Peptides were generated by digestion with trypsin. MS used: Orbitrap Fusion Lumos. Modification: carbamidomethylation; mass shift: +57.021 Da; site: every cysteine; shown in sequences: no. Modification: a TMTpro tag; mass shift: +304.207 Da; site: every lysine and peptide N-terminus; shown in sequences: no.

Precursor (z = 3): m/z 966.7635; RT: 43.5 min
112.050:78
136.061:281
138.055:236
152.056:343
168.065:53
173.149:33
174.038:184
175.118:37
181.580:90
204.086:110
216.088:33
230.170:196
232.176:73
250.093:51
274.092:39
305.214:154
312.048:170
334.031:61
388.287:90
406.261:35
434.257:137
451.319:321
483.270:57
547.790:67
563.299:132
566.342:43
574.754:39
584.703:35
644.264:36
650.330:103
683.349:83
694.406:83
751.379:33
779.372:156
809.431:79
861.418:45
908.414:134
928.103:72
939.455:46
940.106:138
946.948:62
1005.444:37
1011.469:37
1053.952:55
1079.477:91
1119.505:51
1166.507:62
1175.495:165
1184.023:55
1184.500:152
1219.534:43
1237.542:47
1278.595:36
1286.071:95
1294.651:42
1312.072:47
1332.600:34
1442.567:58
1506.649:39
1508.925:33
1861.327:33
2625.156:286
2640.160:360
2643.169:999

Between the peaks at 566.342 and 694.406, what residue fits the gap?
The gap comes to 128.064. The residue that fits is glutamine (Q), residue mass 128.059.

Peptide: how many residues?
The peptide has 20 residues.

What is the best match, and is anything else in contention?
EESEEGNSAES(ph)AAEERDQDK (highly likely, 90%); alternatively EESEEGNS(ph)AESAAEERDQDK (less likely, 5%)
The peaks do not settle the modification site.

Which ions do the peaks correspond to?
* 305.214 = cleaved tag
* 406.261 = a1
* 434.257 = b1
* 451.319 = y1
* 483.270 = y5++
* 547.790 = y6++
* 563.299 = b2
* 566.342 = y2
* 650.330 = b3
* 683.349 = y9++
* 694.406 = y3
* 751.379 = a4
* 779.372 = b4
* 809.431 = y4
* 861.418 = y13-H3PO4++
* 908.414 = b5
* 946.948 = y15-H3PO4++
* 1011.469 = y16-H3PO4++
* 1053.952 = b17-H3PO4++
* 1079.477 = b7
* 1119.505 = y18-H3PO4++
* 1166.507 = b8
* 1175.495 = b19-H3PO4++
* 1184.023 = y19-H3PO4++
* 1219.534 = b9-H2O
* 1237.542 = b9
* 1294.651 = y8
* 1506.649 = b12-H3PO4

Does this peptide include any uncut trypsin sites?
The enzyme failed to cut after R16, giving a count of 1.

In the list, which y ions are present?
y1, y2, y3, y4, y5, y6, y8 and y9.